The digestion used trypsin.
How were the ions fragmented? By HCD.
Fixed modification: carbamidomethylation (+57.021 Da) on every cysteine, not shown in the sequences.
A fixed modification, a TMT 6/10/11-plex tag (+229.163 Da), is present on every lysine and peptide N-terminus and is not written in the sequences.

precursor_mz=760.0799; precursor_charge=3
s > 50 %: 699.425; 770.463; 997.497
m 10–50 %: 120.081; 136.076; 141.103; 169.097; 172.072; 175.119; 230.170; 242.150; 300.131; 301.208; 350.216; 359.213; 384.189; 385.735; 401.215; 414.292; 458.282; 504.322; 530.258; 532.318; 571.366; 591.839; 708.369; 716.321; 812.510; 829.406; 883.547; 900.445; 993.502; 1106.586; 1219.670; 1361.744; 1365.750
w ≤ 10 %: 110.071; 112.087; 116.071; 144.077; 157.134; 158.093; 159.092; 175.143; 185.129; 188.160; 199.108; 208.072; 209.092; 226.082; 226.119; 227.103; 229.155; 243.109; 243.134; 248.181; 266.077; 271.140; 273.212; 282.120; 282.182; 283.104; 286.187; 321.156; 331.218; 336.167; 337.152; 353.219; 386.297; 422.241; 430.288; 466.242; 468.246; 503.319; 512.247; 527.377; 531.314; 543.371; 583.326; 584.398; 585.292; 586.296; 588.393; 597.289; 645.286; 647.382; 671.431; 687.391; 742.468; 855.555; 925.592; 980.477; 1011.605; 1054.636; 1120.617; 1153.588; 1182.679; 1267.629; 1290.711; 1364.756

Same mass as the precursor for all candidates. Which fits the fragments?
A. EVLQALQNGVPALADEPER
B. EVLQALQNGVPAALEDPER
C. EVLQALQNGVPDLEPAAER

A; EVLQALQNGVPALADEPER. Count the b and y ions that match: 18 for A, 16 for B and 13 for C.

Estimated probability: 0.99
Peak labels: y1 = 175.119, y3 = 401.215, y4 = 530.258, y5 = 645.286, y6 = 716.321, y7 = 829.406, y8 = 900.445, y9 = 997.497, y11 = 1153.588, y12 = 1267.629, b1 = 359.213, b2 = 458.282, b3 = 571.366, b4 = 699.425, b5 = 770.463, b6 = 883.547, b7 = 1011.605, b9 = 1182.679, y1-NH3 = 158.093, y3-NH3 = 384.189, y4-H2O = 512.247, y9-NH3 = 980.477, a1 = 331.218, a2 = 430.288, a3 = 543.371, a4 = 671.431, a5 = 742.468, a6 = 855.555, int PA-CO = 141.103, int NG-CO = 144.077, int AL-CO = 157.134, int PA = 169.097, int NG = 172.072, int AL = 185.129, int EP-CO = 199.108, int EP-H2O = 209.092, int EP = 227.103, int LQ = 242.150, int QN = 243.109, int NGV = 271.140, int PAL = 282.182, int QNG = 300.131, int PALA = 353.219, int PALAD = 468.246, int PALADE = 597.289, immonium R-NH3 = 112.087, whole tag = 230.170